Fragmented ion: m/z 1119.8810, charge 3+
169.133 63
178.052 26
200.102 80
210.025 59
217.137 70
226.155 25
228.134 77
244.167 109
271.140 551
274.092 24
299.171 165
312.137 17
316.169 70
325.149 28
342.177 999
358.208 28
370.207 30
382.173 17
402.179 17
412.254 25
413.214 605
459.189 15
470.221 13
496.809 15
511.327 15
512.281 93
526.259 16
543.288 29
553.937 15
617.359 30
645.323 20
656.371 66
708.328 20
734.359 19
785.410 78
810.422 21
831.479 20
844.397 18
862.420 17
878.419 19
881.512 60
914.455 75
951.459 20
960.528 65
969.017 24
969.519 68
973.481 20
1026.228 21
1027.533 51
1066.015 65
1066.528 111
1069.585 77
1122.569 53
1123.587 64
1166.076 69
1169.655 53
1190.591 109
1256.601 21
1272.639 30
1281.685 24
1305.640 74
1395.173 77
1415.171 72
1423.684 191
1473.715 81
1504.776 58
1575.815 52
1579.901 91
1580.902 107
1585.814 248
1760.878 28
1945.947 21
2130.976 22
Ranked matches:
1) [Carbamyl]-VQAAVGPMTESLGQGQGQAAKDYIEELQGNPK 0.90
Modifications: carbamylation on the N-terminus | Molecular formula: C142H229N41O51S | Mass error: -2.8 ppm | Matched intensity: 68% | Bond coverage: 20 of 31 | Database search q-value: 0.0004 | Source protein: Apolipoprotein A-II (LOC106605687, A0A1S3RYP1) | Position in protein: 93-124 | Species: Salmo salar | Residues the ladder does not order: V1-Q2, P7-S11, G13-Q14, G15-Q16, G17-Q18, A20-K21, Q28-G29, P31-K32
Annotation:
342.177 b3+
413.214 b4+
271.140 b2+
1423.684 y27++
299.171 internal LGQ
244.167 y2+
1190.591 y10+
512.281 b5+
200.102 internal QA
785.410 y7+
1395.173 y26++
228.134 internal AVG
914.455 y8+
1305.640 y11+
1415.171 y27-NH3++
656.371 y6+
1066.015 y20++
1504.776 y13+
1122.569 y21++
1575.815 y14+
1027.533 y9+
370.207 internal QAAV
543.288 y5+
325.149 b3-NH3+
1760.878 y16+
358.208 y3+
226.155 y2-H2O+
1945.947 y18+
973.481 y18++
526.259 y5-NH3+
459.189 internal PMTE

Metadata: The biological material was derived from Salmo salar. Cleavage enzyme: trypsin. These spectra were measured on Q Exactive.